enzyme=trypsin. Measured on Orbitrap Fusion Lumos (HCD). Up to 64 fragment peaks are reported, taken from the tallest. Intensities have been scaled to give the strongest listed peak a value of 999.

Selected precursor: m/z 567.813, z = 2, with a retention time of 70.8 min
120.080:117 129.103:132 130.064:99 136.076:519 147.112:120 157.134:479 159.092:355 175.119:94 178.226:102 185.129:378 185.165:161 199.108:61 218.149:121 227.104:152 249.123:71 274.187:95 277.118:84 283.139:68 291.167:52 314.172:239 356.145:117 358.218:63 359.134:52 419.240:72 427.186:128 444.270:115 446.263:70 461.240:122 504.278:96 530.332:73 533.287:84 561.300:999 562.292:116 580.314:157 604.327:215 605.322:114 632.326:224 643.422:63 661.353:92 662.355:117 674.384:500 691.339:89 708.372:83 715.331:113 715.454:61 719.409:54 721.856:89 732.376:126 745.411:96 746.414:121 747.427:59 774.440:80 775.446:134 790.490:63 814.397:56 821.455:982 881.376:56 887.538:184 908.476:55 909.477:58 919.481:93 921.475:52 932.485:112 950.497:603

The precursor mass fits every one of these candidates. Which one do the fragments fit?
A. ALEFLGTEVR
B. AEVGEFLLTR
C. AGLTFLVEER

A fits best.

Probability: 99%
Marked peaks: [(120.08, "F immonium"), (157.13, "a_2"), (175.12, "y_1"), (185.13, "b_2"), (249.12, "internal EF-CO"), (274.19, "y_2"), (277.12, "internal EF"), (314.17, "b_3"), (461.24, "b_4"), (504.28, "y_4"), (561.30, "y_5"), (674.38, "y_6"), (821.46, "y_7"), (932.49, "y_8-H2O"), (950.50, "y_8")]